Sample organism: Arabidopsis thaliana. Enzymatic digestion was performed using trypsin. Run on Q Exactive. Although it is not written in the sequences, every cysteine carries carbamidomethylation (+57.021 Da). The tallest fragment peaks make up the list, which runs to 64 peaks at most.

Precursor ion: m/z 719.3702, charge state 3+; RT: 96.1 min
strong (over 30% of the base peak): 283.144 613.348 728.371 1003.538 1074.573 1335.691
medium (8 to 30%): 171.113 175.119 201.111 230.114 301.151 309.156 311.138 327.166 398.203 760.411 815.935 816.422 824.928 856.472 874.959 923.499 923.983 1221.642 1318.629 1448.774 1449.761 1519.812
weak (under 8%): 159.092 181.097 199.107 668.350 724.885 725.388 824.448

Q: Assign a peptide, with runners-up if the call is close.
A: YFPTQALNFAFKDYFKR - near certain, 99%

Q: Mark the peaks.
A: internal PT-CO = 171.113, y1 = 175.119, internal PT-H2O = 181.097, internal PT = 199.107, internal TQ = 230.114, a2 = 283.144, internal TQA = 301.151, internal PTQ-H2O = 309.156, b2 = 311.138, internal PTQ = 327.166, internal PTQA = 398.203, y4 = 613.348, y10(2+) = 668.350, y11(2+) = 724.885, y11(2+) 13C = 725.388, y5 = 728.371, y12(2+) = 760.411, y13-NH3(2+) = 815.935, y13(2+) = 824.448, y6 = 856.472, y14(2+) = 874.959, y15(2+) = 923.499, y7 = 1003.538, y8 = 1074.573, y9 = 1221.642, y10 = 1335.691, y11 = 1448.774, y12 = 1519.812

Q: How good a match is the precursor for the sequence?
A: The calculated m/z comes out at 719.3703, for an error of -0.2 ppm.